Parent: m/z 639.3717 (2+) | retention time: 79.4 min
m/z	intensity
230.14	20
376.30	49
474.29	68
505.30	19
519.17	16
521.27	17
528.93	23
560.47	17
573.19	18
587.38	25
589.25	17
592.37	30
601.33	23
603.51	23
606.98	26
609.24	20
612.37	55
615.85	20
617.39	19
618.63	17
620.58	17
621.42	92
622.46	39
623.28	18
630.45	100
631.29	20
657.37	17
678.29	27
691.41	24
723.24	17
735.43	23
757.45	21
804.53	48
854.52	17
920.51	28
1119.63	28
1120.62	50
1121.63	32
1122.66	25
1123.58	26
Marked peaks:
mz,ion
630.45,parent-H2O^2+
474.29,b2
376.30,y1
804.53,y5
592.37,y3
587.38,b3
691.41,y4
505.30,y2
Top candidate: (tmt)-EDLVSEK(tmt), 0.95
PTMs: a TMT 6/10/11-plex tag on the N-terminus and a TMT 6/10/11-plex tag on K7
Theoretical neutral mass: 1276.7280 Da
Backbone bonds with an ion: 5 of 6
Protein match: Girdin (CCDC88A, Q3V6T2)
Observed mass: 1276.729 Da

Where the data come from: The sample originates from Homo sapiens. Proteins were cut into peptides with trypsin. Peptides were fragmented with CID and the spectra were recorded on Orbitrap Fusion. Fragment masses are of low resolution, good to about 0.5 m/z.